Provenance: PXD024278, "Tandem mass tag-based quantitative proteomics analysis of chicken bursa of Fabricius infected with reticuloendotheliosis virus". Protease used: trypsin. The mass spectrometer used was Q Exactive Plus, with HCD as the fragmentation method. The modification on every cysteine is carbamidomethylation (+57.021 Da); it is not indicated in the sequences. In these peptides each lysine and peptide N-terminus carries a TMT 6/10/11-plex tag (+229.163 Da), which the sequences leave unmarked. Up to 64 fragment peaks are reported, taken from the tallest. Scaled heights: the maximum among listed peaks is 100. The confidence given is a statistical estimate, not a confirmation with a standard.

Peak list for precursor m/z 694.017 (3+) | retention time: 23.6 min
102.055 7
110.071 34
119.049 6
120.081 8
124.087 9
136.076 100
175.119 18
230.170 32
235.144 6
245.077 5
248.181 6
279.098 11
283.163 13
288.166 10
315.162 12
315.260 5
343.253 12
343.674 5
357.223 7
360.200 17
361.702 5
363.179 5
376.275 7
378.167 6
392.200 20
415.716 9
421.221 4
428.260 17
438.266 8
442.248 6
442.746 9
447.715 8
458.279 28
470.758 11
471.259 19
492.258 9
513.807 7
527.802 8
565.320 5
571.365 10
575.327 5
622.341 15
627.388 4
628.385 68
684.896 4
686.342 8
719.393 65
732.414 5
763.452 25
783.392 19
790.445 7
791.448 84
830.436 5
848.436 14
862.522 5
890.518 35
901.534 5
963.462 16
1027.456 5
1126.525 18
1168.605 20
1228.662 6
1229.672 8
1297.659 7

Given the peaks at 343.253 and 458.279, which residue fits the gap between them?
The observed gap, 115.026, agrees with the residue mass of aspartate (D), 115.027.

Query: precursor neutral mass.
Multiplying (m/z − 1.00728) by 3 gives a neutral mass of 2079.029 Da.

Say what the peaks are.
y1 +R 175.119 | y3 +VM[+15.9949] 421.221 | y4 +A 492.258 | y5 2+ +H 315.162 | y6 +G 686.342 | y6 2+ 343.674 | y7 +P 783.392 | y7 2+ 392.200 | y9 +DE 1027.456 | b1 +I 343.253 | b2 +D 458.279 | b3 +I 571.365 | b4 +G 628.385 | b5 +Y 791.448 | b6 +V 890.518 | b8 +YD 1168.605 | b9 +E 1297.659 | y3-CH4SO 357.223 | y4-CH4SO 428.260 | y5-CH4SO 565.320 | y5-CH4SO 2+ 283.163 | y6-CH4SO 622.341 | y7-CH4SO 719.393 | y7-CH4SO 2+ 360.200 | y8-CH4SO 848.436 | y8-H2O 2+ 447.715 | y9-CH4SO 963.462 | y10-CH4SO 1126.525 | a1 315.260 | a5 763.452 | a6 862.522 | int. DE 245.077 | int. YD 279.098 | int. PGHA 363.179 | int. VYD 378.167 | Imm-E 102.055 | Imm-H 110.071 | Imm-Y 136.076 | tag ion 230.170

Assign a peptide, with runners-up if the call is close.
IDIGYVYDEPGHAVM[+15.9949]R
Confidence: high, 99%
Not ruled out: none

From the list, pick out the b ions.
b1, b2, b3, b4, b5, b6, b8 and b9.

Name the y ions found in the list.
y1, y3, y4, y5, y6, y7 and y9.

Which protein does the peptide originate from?
Myoferlin (MYOF, A0A8V0ZD63), residues 300 to 315.